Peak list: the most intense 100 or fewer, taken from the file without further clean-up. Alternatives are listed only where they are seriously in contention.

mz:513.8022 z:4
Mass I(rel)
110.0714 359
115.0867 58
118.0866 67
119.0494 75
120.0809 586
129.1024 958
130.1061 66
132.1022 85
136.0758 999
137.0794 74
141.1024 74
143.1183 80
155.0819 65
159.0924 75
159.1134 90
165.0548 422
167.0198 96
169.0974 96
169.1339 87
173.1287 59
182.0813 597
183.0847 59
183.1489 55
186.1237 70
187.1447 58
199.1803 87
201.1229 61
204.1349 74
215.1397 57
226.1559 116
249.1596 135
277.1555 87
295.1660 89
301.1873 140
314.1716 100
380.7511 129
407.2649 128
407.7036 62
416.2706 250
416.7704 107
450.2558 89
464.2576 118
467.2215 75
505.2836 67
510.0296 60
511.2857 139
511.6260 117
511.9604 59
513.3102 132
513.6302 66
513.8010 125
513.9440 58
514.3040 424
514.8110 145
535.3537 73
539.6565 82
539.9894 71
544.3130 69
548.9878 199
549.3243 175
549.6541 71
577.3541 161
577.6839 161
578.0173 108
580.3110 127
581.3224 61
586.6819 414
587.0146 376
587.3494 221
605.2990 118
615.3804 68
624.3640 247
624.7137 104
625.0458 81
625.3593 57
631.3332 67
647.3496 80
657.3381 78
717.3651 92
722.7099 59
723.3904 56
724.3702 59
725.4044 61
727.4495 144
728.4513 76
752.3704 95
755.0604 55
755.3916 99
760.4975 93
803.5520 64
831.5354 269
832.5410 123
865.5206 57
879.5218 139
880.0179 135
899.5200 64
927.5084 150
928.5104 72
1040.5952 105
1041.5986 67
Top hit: HRKIPKAPGFDQRLLLY
How sure: 99%
PTMs: none | Calculated monoisotopic mass: 2051.1792 Da | Mass error: +0.2 ppm | Intensity explained: 48% | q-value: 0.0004 | Stretches of unproven order: H1-K3, P5-K6, P8-D11, Q12-R13
Peak labels:
| m/z | ion |
|---|---|
| 110.0714 | imm H |
| 120.0809 | imm F |
| 136.0758 | imm Y |
| 137.0794 | imm Y M+1 |
| 141.1024 | internal-AP-CO |
| 155.0819 | internal-PG |
| 169.0974 | internal-AP |
| 182.0813 | y1 |
| 183.0847 | y1 M+1 |
| 226.1559 | internal-PK |
| 277.1555 | y2-H2O |
| 295.1660 | y2 |
| 380.7511 | b6^2+ |
| 407.2649 | b7-H2O^2+ |
| 416.2706 | b7^2+ |
| 416.7704 | b7^2+ M+1 |
| 511.2857 | b13^3+ |
| 513.8010 | precursor^4+ |
| 535.3537 | b4 |
| 544.3130 | y14^3+ |
| 548.9878 | b14^3+ |
| 549.3243 | b14^3+ M+1 |
| 549.6541 | b14^3+ M+2 |
| 586.6819 | b15^3+ |
| 587.0146 | b15^3+ M+1 |
| 587.3494 | b15^3+ M+2 |
| 615.3804 | b5-NH3 |
| 624.3640 | b11^2+ |
| 760.4975 | b6 |
| 831.5354 | b7 |
| 832.5410 | b7 M+1 |
| 879.5218 | b15^2+ |
| 880.0179 | b15^2+ M+1 |

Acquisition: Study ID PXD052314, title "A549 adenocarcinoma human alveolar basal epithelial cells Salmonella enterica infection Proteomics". The study's record names Escherichia coli and Homo sapiens. Recorded for this sample: strain: A549; material: cells. These peptides were analyzed without prior protease digestion. Acquisition: HCD on Orbitrap Exploris 480.